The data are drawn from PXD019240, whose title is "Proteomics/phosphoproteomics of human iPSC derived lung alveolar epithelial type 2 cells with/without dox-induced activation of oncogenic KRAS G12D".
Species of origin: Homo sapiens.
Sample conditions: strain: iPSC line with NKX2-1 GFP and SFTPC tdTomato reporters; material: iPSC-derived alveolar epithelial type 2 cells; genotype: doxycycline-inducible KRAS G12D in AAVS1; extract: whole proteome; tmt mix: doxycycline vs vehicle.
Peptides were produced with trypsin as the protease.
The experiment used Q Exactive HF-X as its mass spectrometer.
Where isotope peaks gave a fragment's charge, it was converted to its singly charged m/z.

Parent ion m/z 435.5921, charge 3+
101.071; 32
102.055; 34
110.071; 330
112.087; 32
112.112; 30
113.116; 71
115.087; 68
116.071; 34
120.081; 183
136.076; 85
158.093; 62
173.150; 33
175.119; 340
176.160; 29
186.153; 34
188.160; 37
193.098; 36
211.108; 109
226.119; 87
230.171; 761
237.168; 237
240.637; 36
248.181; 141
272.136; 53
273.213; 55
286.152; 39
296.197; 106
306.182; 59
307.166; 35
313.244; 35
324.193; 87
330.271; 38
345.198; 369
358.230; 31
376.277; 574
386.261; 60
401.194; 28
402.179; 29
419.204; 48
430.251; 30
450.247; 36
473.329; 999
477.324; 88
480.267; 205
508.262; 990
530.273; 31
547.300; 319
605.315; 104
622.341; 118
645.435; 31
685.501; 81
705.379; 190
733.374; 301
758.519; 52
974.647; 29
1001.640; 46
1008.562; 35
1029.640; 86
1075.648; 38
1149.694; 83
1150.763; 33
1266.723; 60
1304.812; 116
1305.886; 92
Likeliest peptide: (+229.16)-DYPQVPK(+229.16) (99%)
Modifications: a TMT 6/10/11-plex tag on the N-terminus and a TMT 6/10/11-plex tag on K7; Calculated mass: 1303.7542 Da; Precursor error: +0.2 ppm; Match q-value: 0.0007; Protein match: Protein O-glucosyltransferase 1 (POGLUT1, Q8NBL1); Observed mass: 1303.754 Da
Marked peaks: 101.071 = immonium Q; 136.076 = immonium Y; 226.119 = int PQ; 230.171 = tag ion; 237.168 = y2^2; 345.198 = b1; 376.277 = y1; 473.329 = y2; 480.267 = a2; 508.262 = b2; 605.315 = b3; 705.379 = a4; 733.374 = b4